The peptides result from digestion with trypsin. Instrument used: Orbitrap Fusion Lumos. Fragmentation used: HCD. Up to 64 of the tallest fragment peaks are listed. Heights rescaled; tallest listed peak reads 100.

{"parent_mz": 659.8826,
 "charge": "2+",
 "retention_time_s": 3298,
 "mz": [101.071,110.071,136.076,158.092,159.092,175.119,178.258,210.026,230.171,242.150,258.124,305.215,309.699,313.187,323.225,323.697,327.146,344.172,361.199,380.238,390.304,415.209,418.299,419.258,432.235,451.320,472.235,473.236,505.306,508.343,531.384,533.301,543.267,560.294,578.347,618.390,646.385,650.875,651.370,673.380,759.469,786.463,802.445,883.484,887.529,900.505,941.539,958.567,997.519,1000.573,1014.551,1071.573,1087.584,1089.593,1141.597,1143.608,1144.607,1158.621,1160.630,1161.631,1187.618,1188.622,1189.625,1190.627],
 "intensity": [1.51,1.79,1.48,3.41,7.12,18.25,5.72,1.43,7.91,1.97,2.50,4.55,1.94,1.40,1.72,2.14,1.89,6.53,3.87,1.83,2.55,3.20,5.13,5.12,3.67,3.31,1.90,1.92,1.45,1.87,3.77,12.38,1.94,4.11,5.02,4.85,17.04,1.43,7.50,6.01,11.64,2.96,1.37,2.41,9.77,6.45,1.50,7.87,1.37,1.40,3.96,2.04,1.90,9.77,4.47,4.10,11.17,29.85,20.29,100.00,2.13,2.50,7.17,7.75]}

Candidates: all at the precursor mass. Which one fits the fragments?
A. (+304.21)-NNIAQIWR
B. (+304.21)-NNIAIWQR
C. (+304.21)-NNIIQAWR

C

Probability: 99%
Matched peaks: y1 (175.119) | y2 (361.199) | y3 (432.235) | y4 (560.294) | y5 (673.380) | y6 (786.463) | y7 (900.505) | b1 (419.258) | b2 (533.301) | b3 (646.385) | b4 (759.469) | b5 (887.529) | b6 (958.567) | y1-NH3 (158.092) | y2-NH3 (344.172) | y3-NH3 (415.209) | y4-NH3 (543.267) | y7-NH3 (883.484) | b6-NH3 (941.539) | a2 (505.306) | a3 (618.390) | precursor-H2O 2+ (650.875) | precursor-NH3 2+ (651.370) | internal IQA (313.187) | imm(Q) (101.071) | imm(W) (159.092) | whole tag (305.215)